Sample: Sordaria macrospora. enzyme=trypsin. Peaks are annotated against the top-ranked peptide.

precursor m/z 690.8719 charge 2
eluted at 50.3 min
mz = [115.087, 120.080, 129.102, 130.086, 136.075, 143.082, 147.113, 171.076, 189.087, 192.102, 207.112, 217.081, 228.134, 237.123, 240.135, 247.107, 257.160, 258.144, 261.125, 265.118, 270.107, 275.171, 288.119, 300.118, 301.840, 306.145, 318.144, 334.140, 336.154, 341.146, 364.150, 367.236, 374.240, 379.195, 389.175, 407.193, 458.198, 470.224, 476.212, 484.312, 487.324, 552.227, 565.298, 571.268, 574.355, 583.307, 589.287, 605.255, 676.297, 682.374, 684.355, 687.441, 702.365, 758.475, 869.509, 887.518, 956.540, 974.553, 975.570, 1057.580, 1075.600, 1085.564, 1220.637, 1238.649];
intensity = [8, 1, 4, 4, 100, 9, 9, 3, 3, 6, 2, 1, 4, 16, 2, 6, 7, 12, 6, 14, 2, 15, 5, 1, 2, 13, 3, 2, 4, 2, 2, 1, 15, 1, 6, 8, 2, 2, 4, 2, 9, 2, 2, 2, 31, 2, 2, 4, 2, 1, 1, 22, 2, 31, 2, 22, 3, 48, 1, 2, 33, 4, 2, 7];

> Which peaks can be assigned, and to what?
147.113 (y1); 275.171 (y2); 374.240 (y3); 487.324 (y4); 574.355 (y5); 687.441 (y6); 758.475 (y7); 887.518 (y8); 974.553 (y9); 1075.600 (y10); 143.082 (b2); 306.145 (b3); 407.193 (b4); 129.102 (y1-H2O); 130.086 (y1-NH3); 257.160 (y2-H2O); 258.144 (y2-NH3); 869.509 (y8-H2O); 956.540 (y9-H2O); 1057.580 (y10-H2O); 476.212 (b5-H2O); 605.255 (b6-H2O); 676.297 (b7-H2O); 115.087 (a2); 379.195 (a4); 171.076 (int(TS-H2O)); 189.087 (int(TS)); 217.081 (int(SE)); 228.134 (int(VQ)); 237.123 (int(YT-CO)); 247.107 (int(YT-H2O)); 265.118 (int(YT)); 270.107 (int(SEA-H2O)); 288.119 (int(SEA)); 318.144 (int(AYT-H2O)); 336.154 (int(AYT)); 136.075 (imm. Y)

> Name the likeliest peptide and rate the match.
AAYTSEALSLVQK
Match probability: 0.99

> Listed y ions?
y1, y2, y3, y4, y5, y6, y7, y8, y9 and y10.

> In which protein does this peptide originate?
GCS light chain (SMACR_06511, A0A8S8ZF87), residues 143 to 155.

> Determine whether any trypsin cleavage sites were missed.
No.

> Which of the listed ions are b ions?
b2, b3 and b4.